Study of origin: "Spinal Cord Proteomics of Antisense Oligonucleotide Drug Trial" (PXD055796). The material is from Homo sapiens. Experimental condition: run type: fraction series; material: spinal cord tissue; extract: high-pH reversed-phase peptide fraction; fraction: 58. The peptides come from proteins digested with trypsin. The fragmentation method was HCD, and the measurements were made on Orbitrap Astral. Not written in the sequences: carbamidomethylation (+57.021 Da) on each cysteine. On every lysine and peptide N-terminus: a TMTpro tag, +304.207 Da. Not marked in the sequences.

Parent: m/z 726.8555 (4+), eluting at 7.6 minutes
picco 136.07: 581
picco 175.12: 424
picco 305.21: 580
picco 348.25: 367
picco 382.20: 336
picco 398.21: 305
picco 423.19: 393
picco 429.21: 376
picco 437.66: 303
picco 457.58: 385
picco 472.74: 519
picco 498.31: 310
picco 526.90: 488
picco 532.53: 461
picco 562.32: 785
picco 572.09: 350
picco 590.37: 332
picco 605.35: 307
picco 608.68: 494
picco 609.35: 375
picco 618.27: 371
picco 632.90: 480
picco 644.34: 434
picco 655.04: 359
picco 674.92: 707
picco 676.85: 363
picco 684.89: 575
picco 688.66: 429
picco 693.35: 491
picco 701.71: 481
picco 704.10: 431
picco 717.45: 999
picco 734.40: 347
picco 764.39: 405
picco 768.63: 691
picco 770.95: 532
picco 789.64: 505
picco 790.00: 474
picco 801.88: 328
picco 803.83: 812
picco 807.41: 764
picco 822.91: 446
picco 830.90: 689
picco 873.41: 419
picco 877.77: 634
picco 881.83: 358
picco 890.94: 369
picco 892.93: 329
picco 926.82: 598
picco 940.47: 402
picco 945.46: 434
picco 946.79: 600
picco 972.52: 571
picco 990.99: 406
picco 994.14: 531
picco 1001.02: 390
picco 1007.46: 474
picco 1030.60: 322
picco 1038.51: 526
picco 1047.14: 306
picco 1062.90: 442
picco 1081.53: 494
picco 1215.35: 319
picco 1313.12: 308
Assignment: EGAMACTVAVEESIAHHYNNQIR
P(correct): 0.99
Mass error: -1.7 ppm | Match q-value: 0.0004 | Source protein: NADPH-dependent 3-demethoxyubiquinone 3-hydroxylase, mitochondrial (COQ7, Q99807) | Protein's organism: Homo sapiens
Interpreted peaks:
y1: 175.12
y5: 644.34
y6: 807.41
y7(2+): 472.74
y8: 1081.53
y11(2+): 676.85
y15(2+): 890.94
y16(2+): 940.47
y17(2+): 990.99
b3: 562.32
b4: 693.35
b5: 764.39
b7-H2O: 1007.46
immonium Y: 136.07
cleaved tag: 305.21